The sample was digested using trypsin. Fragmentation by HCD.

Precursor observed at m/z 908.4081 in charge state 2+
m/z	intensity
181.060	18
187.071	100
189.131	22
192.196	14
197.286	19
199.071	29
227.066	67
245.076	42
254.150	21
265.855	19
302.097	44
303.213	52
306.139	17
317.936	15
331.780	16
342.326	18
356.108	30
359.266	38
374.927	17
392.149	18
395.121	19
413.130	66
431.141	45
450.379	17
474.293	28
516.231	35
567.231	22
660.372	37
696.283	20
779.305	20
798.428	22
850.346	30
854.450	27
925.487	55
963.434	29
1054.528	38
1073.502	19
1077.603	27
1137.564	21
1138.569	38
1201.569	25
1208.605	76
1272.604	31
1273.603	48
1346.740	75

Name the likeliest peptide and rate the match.
EDEGIAM[Oxidation]EAGHWDLVK (90%)

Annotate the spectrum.
b2-H2O 227.066, b2 245.076, int. DEG 302.097, b3-H2O 356.108, y3 359.266, b4-H2O 413.130, b4 431.141, y4 474.293, y5 660.372, y7 854.450, y8 925.487, y9 1054.528, y10-CH4SO 1137.564, y10 1201.569, y11-CH4SO 1208.605, y11 1272.604, y11 13C 1273.603